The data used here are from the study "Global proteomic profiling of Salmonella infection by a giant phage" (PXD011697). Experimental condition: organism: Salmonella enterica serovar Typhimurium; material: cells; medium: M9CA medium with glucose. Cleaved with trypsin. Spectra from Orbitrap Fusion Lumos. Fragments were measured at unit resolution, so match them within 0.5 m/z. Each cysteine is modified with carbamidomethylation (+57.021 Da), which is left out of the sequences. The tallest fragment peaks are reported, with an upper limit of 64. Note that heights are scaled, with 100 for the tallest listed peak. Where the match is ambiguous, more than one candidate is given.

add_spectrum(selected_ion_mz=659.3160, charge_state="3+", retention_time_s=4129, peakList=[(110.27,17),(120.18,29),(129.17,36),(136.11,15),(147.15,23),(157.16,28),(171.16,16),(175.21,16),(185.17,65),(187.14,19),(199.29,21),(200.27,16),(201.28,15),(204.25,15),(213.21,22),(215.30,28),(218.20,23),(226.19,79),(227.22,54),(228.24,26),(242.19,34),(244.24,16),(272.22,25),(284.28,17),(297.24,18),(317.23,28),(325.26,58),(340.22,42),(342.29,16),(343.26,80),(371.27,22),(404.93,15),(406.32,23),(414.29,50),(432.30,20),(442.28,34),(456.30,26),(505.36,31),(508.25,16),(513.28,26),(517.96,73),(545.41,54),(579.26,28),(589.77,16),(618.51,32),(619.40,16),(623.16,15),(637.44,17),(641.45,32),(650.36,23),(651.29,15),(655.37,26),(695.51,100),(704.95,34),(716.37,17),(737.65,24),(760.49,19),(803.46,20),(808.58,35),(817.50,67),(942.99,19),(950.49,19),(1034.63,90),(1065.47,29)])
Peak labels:
147.15  y1
508.25  y4
579.26  y5
716.37  y6
803.46  y7
950.49  y8
1065.47  y9
589.77  y10++
655.37  y11++
704.95  y12++
817.50  y14++
545.41  y14+++
242.19  b3
343.26  b4
456.30  b9++
325.26  b4-H2O
650.36  b7-NH3
129.17  b2 or y1-H2O
120.18  Imm-F
Best candidate: AGLTPQVMIDFSHANSCK
Confidence: secure
Modified residues: only the fixed ones
Chemical formula: C84H134N24O27S2
Error: -1.5 ppm
Cleavages seen: 12 of 17
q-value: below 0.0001
Stretches of unproven order: A1-L3, P5-Q6, N15-C17